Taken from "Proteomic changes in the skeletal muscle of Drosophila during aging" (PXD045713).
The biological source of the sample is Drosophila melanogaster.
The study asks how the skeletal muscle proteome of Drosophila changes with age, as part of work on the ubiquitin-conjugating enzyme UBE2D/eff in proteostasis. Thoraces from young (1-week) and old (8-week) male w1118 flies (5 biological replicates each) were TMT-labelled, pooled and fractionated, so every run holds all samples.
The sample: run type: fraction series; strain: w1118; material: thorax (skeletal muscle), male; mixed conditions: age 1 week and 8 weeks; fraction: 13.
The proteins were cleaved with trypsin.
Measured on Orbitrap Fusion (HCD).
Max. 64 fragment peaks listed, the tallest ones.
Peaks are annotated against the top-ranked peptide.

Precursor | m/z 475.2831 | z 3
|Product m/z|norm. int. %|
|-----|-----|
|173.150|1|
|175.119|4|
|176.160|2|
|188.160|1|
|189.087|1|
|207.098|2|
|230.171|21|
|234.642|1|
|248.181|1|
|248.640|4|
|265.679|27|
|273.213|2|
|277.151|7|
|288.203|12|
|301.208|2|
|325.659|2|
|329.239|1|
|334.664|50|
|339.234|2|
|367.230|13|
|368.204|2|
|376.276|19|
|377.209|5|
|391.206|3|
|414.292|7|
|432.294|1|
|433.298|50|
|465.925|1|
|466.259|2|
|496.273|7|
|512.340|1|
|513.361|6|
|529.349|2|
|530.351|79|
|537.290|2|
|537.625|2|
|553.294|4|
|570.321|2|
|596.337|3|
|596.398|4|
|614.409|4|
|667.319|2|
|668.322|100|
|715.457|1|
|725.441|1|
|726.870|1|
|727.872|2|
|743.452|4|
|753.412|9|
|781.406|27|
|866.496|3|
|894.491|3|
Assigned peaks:
cleaved tag	230.171
b2++	248.640
y3++	265.679
b3++	277.151
b4-H2O++	325.659
b4++	334.664
a1+	339.234
b1+	367.230
y1+	376.276
b5++	391.206
y2+	433.298
b2+	496.273
y3-H2O+	512.340
y3+	530.351
b3+	553.294
b4+	668.322
a5+	753.412
b5+	781.406
a6+	866.496
b6+	894.491
Peptide: (tmt)-HEGDLIPGK(tmt), 0.99
PTMs: a TMT 6/10/11-plex tag on the N-terminus and a TMT 6/10/11-plex tag on K9
Molecular formula: C58[13C]8H108N14[15N]2O18
Explained intensity: 84%
Cleavages seen: 8 of 8
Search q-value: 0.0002
Neutral mass: 1422.827 Da